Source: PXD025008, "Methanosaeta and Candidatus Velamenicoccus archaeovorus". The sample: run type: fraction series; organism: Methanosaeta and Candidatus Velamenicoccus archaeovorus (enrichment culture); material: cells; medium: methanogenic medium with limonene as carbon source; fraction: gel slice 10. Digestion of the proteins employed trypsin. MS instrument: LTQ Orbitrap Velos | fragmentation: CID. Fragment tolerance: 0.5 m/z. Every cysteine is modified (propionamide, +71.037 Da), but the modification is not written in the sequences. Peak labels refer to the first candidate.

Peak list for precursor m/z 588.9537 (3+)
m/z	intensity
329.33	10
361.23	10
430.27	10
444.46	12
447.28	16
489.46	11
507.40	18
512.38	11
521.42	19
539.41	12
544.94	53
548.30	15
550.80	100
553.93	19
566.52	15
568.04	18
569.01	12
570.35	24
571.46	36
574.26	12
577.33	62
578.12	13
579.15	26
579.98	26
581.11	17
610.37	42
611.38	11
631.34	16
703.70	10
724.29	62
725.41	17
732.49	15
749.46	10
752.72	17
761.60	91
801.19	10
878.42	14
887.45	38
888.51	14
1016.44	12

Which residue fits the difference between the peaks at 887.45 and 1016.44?
Spacing 128.99 -> glutamate (E), residue mass 129.04.

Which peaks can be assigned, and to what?
y4-NH3+ at 430.27 | y7++ at 444.46 | y4+ at 447.28 | b8-H2O++ at 512.38 | b8++ at 521.42 | y13+++ at 550.80 | y5+ at 610.37 | y5+ isotope at 611.38 | y6+ at 724.29 | y6+ isotope at 725.41 | b6+ at 749.46 | y12++ at 761.60 | b7+ at 878.42 | y7+ at 887.45 | y7+ isotope at 888.51 | y8+ at 1016.44

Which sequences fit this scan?
DKDKVYEYNYQATK
Estimated probability: 0.99

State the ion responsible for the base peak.
That peak, m/z 550.80, is y13+++: the last 13 residues (KDKVYEYNYQATK), charge 3+.